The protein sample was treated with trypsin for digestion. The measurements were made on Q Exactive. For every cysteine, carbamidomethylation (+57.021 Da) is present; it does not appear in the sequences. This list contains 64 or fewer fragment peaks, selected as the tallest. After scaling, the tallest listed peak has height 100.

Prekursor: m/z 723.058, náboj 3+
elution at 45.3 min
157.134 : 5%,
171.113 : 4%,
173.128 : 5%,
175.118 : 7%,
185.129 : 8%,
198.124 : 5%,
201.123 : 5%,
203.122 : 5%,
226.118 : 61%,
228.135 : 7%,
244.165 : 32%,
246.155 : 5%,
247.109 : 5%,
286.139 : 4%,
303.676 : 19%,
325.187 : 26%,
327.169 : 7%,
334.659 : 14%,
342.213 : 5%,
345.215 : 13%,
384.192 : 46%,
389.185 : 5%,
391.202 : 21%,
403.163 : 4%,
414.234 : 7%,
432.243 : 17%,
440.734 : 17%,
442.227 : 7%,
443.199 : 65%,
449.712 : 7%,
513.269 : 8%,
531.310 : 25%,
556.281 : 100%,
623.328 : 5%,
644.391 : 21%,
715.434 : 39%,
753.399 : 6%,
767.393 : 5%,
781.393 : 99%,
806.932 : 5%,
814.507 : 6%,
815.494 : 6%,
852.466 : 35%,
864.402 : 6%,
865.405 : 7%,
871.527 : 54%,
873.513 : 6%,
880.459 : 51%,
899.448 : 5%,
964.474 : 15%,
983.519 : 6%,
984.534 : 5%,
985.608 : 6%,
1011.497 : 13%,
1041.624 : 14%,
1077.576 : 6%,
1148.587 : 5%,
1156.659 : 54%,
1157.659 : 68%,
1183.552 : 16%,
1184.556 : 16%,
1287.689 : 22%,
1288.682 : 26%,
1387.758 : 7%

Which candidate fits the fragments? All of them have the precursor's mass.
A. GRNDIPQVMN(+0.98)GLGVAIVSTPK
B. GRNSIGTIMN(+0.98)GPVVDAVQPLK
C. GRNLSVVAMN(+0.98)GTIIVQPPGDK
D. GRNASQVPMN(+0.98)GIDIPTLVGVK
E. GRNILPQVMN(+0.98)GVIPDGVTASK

A.

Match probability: 0.99
Ions assigned: AI-28 internal 157.134 | GL internal 171.113 | AI internal 185.129 | PQ-28 internal 198.124 | PQ internal 226.118 | QV internal 228.135 | y2 244.165 | N(+0.98)GL internal 286.139 | PQV internal 325.187 | b6(2+) 327.169 | y3 345.215 | b7(2+) 391.202 | VMN(+0.98)G internal 403.163 | y4-18 414.234 | y4 432.243 | b8(2+) 440.734 | b4 443.199 | y5 531.310 | b5 556.281 | y6 644.391 | y7 715.434 | a7 753.399 | b7 781.393 | y8 814.507 | a8 852.466 | y9 871.527 | b8 880.459 | b9 1011.497 | y11 1041.624 | y12 1156.659 | y12 M+1 1157.659 | b11 1183.552 | b11 M+1 1184.556 | y13 1287.689 | y13 M+1 1288.682